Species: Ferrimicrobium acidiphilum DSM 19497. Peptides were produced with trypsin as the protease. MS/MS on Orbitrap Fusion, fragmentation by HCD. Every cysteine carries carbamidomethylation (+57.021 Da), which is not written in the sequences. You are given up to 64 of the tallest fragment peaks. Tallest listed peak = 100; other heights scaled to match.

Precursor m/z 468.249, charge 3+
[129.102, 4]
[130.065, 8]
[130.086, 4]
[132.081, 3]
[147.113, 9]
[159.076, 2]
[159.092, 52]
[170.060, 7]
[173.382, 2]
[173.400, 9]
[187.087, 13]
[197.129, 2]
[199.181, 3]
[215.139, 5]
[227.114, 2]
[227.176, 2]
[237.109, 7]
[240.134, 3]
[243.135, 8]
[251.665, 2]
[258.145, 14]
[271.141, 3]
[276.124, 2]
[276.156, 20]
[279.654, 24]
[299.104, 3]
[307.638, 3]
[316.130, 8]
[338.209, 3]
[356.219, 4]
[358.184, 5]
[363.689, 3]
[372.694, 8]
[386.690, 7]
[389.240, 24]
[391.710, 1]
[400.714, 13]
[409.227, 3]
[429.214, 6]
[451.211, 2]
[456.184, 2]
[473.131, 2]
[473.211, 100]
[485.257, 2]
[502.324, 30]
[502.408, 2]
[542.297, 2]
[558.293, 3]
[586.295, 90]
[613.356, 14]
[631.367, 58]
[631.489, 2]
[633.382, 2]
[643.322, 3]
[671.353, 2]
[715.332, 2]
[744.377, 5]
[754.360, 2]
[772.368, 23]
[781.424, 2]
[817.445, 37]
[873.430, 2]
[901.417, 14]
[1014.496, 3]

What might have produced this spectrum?
SRNDLWEIIEK 99%

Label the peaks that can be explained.
y(1) = 147.113, y(2) = 276.156, y(3) = 389.240, y(4) = 502.324, y(4)++ = 251.665, y(5) = 631.367, y(6) = 817.445, y(6)++ = 409.227, b(3) = 358.184, b(4) = 473.211, b(4)++ = 237.109, b(5) = 586.295, b(6) = 772.368, b(6)++ = 386.690, b(7) = 901.417, b(7)++ = 451.211, b(8) = 1014.496, y(1)-H2O = 129.102, y(1)-NH3 = 130.086, y(2)-H2O = 258.145, y(5)-H2O = 613.356, y(6)-NH3++ = 400.714, b(2)-NH3 = 227.114, b(4)-NH3 = 456.184, b(6)-H2O = 754.360, a(6) = 744.377, II-CO internal = 199.181, EI-CO internal = 215.139, II internal = 227.176, EI internal = 243.135, WE internal = 316.130, EII-H2O internal = 338.209, EII internal = 356.219, LWE internal = 429.214, LWEI internal = 542.297, Imm-W = 159.092

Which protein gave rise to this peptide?
Daunorubicin/doxorubicin resistance ATP-binding protein DrrA (drrA1, A0A0D8FWB1), residues 171 to 181.

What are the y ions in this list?
y1, y2, y3, y4, y5 and y6.

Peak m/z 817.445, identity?
mz=817.445; ion=y(6); description=the last 6 residues (WEIIEK), charge 1+

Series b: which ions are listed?
b3, b4, b5, b6, b7 and b8.